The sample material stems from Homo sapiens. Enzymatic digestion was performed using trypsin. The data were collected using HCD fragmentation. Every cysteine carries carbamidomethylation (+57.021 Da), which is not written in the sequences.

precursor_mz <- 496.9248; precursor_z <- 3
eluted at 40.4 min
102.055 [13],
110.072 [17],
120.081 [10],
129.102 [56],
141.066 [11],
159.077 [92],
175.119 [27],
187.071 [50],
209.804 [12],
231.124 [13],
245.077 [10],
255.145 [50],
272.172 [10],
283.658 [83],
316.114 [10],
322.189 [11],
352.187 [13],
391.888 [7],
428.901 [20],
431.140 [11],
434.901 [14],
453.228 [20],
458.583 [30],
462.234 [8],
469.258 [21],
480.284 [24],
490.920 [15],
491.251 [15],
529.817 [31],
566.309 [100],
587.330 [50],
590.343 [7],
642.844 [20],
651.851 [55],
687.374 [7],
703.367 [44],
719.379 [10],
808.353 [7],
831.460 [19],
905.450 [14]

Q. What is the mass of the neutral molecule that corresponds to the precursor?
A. M = (m/z − 1.00728) × 3 = 1487.753 Da.

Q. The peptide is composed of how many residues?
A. 12 residues long.

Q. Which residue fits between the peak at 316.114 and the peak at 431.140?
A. Spacing 115.026 -> aspartate (D), residue mass 115.027.

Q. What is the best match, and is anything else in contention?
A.
#1 DAEDVKKHPFFR [0.99]

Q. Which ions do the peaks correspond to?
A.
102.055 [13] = imm. E,
110.072 [17] = imm. H,
120.081 [10] = imm. F,
129.102 [56] = ?,
141.066 [11] = ?,
159.077 [92] = a2,
175.119 [27] = y1,
187.071 [50] = b2,
209.804 [12] = ?,
231.124 [13] = ?,
245.077 [10] = int(ED),
255.145 [50] = ?,
272.172 [10] = ?,
283.658 [83] = y4²⁺,
316.114 [10] = b3,
322.189 [11] = y2,
352.187 [13] = y5²⁺,
391.888 [7] = y9³⁺,
428.901 [20] = ?,
431.140 [11] = b4,
434.901 [14] = y10³⁺,
453.228 [20] = b8-H2O²⁺,
458.583 [30] = y11³⁺,
462.234 [8] = b8²⁺,
469.258 [21] = y3,
480.284 [24] = y7²⁺,
490.920 [15] = prec-H2O³⁺,
491.251 [15] = prec-NH3³⁺,
529.817 [31] = y8²⁺,
566.309 [100] = y4,
587.330 [50] = y9²⁺,
590.343 [7] = ?,
642.844 [20] = y10-H2O²⁺,
651.851 [55] = y10²⁺,
687.374 [7] = y11²⁺,
703.367 [44] = y5,
719.379 [10] = ?,
808.353 [7] = ?,
831.460 [19] = y6,
905.450 [14] = b8-H2O